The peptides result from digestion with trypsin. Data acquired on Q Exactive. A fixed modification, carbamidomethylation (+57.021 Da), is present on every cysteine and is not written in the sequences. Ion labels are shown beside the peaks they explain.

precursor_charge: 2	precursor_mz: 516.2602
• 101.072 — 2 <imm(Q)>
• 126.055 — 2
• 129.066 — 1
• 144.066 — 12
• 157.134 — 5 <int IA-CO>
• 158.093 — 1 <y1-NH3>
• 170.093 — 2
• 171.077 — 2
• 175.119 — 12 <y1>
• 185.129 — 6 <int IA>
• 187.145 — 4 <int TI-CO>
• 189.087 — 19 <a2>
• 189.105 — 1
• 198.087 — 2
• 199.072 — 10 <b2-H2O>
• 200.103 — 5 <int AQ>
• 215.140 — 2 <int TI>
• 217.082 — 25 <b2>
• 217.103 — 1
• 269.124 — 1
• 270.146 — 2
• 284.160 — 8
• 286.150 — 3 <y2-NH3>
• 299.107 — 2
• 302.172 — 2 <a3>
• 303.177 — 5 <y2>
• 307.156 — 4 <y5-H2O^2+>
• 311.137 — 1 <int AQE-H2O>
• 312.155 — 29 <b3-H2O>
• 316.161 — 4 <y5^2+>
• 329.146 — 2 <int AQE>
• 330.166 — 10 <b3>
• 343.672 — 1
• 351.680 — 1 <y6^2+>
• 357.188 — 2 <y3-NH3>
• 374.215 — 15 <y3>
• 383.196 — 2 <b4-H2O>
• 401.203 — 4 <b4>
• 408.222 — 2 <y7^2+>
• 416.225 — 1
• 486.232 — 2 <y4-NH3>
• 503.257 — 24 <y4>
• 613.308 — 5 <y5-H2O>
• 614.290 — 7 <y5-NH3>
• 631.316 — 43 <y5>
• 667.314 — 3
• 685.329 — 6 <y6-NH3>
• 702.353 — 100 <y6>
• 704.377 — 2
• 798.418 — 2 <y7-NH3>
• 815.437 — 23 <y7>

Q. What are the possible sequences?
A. {"DTIAQEAQR": 0.99}